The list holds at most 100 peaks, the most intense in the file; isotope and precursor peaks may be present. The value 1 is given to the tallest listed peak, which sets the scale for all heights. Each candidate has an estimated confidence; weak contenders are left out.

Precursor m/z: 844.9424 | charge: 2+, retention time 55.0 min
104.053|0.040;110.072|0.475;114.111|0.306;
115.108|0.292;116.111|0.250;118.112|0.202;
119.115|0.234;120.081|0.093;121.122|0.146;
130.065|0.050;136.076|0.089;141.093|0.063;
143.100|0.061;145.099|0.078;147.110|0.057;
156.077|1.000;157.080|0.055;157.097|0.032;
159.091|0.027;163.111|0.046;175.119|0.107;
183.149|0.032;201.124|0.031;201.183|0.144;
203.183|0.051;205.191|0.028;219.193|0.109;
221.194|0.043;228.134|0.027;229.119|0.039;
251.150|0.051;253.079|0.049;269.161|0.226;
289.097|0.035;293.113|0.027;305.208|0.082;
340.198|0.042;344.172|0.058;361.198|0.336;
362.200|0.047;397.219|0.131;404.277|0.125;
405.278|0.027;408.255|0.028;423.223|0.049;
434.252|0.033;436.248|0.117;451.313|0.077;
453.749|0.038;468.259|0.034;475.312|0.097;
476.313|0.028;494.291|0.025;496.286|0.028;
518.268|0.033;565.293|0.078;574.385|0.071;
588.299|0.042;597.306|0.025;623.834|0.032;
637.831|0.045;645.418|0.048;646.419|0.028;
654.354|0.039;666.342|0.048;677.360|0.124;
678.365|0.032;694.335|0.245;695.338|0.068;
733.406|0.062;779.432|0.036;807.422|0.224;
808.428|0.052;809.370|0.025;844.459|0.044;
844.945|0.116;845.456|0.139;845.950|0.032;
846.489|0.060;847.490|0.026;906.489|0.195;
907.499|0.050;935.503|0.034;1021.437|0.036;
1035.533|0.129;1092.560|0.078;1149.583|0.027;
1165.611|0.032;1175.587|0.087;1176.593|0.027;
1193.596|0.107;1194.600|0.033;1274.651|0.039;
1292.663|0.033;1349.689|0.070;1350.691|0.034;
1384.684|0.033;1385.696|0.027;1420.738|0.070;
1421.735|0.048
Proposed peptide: [iTRAQ8plex]-MEEIVEGTVGALH (high, 99%)
PTMs: an iTRAQ 8-plex tag on the N-terminus | Chemical formula: C66[13C]7H121N18[15N]O24S | Calculated monoisotopic mass: 1687.8758 Da | Error: -3.3 ppm | Share of listed intensity explained: 63% | Bond coverage: 12 of 12 | Observed mass: 1687.870 Da | Cleavage: one end was not made by the enzyme
Assignments: y(1) = 156.077; imm. H = 110.072; reporter = 114.111; reporter = 115.108; reporter = 116.111; b(3) = 694.335; reporter = 119.115; y(2) = 269.161; b(4) = 807.422; reporter = 118.112; b(5) = 906.489; reporter = 121.122; y(4) = 397.219; b(6) = 1035.533; b(1) = 436.248; precursor++ = 844.945; b(8) = 1193.596; b(8)-H2O = 1175.587; b(7) = 1092.560; b(2) = 565.293; b(10) = 1349.689; b(11) = 1420.738; b(3) M+1 = 695.338; y(1) M+1 = 157.080; b(4) M+1 = 808.428; y(2)-H2O = 251.150; b(5) M+1 = 907.499; b(11) M+1 = 1421.735; a(3) = 666.342; y(3) = 340.198; imm. M = 104.053; int(VE) = 229.119; y(7) = 654.354; b(9)-H2O = 1274.651; b(10) M+1 = 1350.691; b(8) M+1 = 1194.600; b(9) = 1292.663; a(8) = 1165.611; int(VG) = 157.097; int(TV) = 201.124; y(5) = 496.286; a(1) = 408.255; int(VGA) = 228.134; b(8)-H2O M+1 = 1176.593

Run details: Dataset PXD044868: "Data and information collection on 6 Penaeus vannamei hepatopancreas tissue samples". Source species: Penaeus vannamei. Conditions of this sample: material: hepatopancreas; treatment: white spot syndrome virus infection; time: 12 h post infection. Proteolysis: trypsin. The instrument used was Q Exactive HF.